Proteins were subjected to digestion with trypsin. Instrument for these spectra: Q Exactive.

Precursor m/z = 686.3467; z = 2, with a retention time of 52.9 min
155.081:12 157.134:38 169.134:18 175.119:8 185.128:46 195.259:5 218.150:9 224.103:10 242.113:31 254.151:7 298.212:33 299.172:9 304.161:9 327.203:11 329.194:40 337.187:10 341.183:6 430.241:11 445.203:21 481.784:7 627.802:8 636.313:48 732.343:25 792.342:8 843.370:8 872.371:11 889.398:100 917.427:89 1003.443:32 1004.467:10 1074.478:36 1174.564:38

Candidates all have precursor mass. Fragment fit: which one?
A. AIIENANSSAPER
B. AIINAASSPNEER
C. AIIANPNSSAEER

Pick C, AIIANPNSSAEER. Matched b and y ion counts: 5 for A, 7 for B and 9 for C.

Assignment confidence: very strong
Peak identities: a2 at 157.13; y1 at 175.12; b2 at 185.13; b3 at 298.21; internal IAN at 299.17; y2 at 304.16; y8 2+ at 445.20; y7 at 792.34; y8-NH3 at 872.37; y8 at 889.40; y9 at 1003.44; y10 at 1074.48